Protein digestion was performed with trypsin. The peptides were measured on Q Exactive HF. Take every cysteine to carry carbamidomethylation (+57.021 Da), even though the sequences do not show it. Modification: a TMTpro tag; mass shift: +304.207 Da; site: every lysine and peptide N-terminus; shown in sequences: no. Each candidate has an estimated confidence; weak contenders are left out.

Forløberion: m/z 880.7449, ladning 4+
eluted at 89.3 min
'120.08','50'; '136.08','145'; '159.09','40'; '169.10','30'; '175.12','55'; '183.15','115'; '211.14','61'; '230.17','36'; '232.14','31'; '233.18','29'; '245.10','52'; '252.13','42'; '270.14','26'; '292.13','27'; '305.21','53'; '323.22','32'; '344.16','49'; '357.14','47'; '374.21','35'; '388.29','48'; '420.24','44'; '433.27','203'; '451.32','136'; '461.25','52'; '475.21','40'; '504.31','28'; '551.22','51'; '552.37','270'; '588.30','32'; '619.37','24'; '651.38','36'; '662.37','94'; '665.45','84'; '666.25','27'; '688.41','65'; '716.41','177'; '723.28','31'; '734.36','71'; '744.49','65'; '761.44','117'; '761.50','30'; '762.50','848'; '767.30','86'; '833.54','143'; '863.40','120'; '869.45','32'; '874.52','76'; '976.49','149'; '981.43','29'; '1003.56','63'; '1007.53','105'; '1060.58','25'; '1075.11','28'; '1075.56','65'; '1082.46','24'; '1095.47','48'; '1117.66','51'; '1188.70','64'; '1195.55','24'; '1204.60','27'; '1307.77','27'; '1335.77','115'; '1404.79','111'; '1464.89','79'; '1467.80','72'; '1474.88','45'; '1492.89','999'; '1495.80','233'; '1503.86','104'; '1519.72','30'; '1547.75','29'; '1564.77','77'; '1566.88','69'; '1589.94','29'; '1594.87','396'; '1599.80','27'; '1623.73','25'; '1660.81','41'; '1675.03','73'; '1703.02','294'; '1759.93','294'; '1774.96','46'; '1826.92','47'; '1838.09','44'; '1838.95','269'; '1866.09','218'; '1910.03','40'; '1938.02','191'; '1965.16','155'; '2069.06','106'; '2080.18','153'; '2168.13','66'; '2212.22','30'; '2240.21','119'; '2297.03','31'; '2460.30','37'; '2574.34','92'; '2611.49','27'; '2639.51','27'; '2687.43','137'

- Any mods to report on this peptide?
  No, there is none to report.

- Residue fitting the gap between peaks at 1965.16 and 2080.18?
  Gap of 115.02 observed, consistent with residue mass 115.03 for aspartate (D).

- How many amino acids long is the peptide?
  Peptide length = 23 residues.

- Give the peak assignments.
  y1 (451.32), y2 (552.37), y3 (665.45), y4 (762.50), y5 (833.54), b1 (420.24), b3 (662.37), b4 (761.44), b5 (874.52), b6 (1003.56), b7 (1060.58), b8 (1492.89), b9 (1589.94), b10 (1703.02), b11 (1866.09), b12 (1965.16), b13 (2080.18), b14 (2240.21), b16 (2460.30), b17 (2574.34), b18 (2687.43), y4-H2O (744.49), b8-H2O (1474.88), a8 (1464.89), a10 (1675.03), a11 (1838.09), a14 (2212.22), int(AP) (169.10), int(PI-CO) (183.15), int(PI) (211.14), int(PIY) (374.21), int(PIYVD) (588.30), int(EGK) (619.37), imm Y (136.08), cleaved tag (305.21)

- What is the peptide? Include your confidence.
  * DIEVLEGKPIYVDCYGNLAPLTK (99%)

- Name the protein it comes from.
  Ankyrin-3 (Ank3, O70511), residues 1364 to 1386; number of other genes with the same peptide: 1.

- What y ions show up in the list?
  y1, y2, y3, y4 and y5.

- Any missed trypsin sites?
  It has none.

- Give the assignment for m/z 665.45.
  Peak m/z 665.45 -> y3: the last 3 residues (LTK), charge 1+.